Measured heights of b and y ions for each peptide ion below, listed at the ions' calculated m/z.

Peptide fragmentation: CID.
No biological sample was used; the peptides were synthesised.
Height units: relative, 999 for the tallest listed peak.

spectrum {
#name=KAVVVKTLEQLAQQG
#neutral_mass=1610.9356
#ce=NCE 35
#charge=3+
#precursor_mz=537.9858
mass/charge, INTENSITY, annotation
200.139, 10, b2
204.098, 70, y2
299.208, 20, b3
332.156, 30, y3
398.276, 20, b4
403.194, 30, y4
420.289, 30, b8 2+
484.811, 50, b9 2+
497.345, 100, b5
516.278, 20, y5
548.840, 70, b10 2+
605.382, 190, b11 2+
640.900, 420, b12 2+
644.336, 10, y6
704.930, 999, b13 2+
768.959, 10, b14 2+
}

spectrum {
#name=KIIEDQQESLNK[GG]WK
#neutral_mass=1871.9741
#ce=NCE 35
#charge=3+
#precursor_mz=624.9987
mass/charge, INTENSITY, annotation
242.186, 50, b2
242.660, 30, b4 2+
288.169, 40, y3 2+
333.192, 320, y2
345.190, 50, y4 2+
355.270, 290, b3
364.203, 80, b6 2+
401.732, 80, y5 2+
428.232, 110, b7 2+
445.248, 140, y6 2+
484.313, 270, b4
492.753, 220, b8 2+
509.769, 80, y7 2+
536.269, 150, b9 2+
573.799, 50, y8 2+
575.330, 370, y3
592.812, 60, b10 2+
599.340, 270, b5
637.828, 40, y9 2+
649.833, 40, b11 2+
689.373, 999, y4
695.341, 110, y10 2+
727.398, 230, b6
759.863, 110, y11 2+
770.902, 200, b12 2+
802.457, 320, y5
816.405, 480, y12 2+
855.457, 390, b7
863.942, 400, b13 2+
872.947, 370, y13 2+
889.489, 629, y6
984.500, 160, b8
1018.532, 210, y7
1071.532, 120, b9
1146.590, 20, y8
1184.616, 50, b10
1298.659, 20, b11
}

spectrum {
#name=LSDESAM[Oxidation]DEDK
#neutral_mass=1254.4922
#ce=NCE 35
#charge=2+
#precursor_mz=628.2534
mass/charge, INTENSITY, annotation
201.123, 120, b2
262.140, 110, y2
316.150, 100, b3
327.126, 30, y5 2+
391.182, 60, y3
406.161, 10, y7 2+
445.193, 200, b4
470.682, 40, y8 2+
506.209, 250, y4
528.195, 230, y9 2+
532.225, 130, b5
571.711, 290, y10 2+
603.262, 200, b6
653.245, 240, y5
724.282, 500, y6
750.297, 80, b7
811.314, 999, y7
865.324, 110, b8
940.356, 280, y8
994.367, 130, b9
1055.383, 889, y9
1109.394, 140, b10
1142.415, 270, y10
}

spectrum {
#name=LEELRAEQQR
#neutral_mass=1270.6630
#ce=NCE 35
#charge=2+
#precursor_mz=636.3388
mass/charge, INTENSITY, annotation
243.134, 83, b2
303.178, 48, y2
356.703, 59, b6 2+
372.177, 131, b3
394.212, 48, y6 2+
421.224, 24, b7 2+
431.236, 357, y3
450.754, 999, y7 2+
485.261, 59, b4
515.275, 928, y8 2+
549.283, 131, b9 2+
560.279, 95, y4
579.797, 155, y9 2+
631.316, 119, y5
641.362, 36, b5
712.399, 71, b6
787.417, 36, y6
841.441, 369, b7
900.501, 24, y7
969.500, 166, b8
1029.544, 12, y8
1097.559, 214, b9
}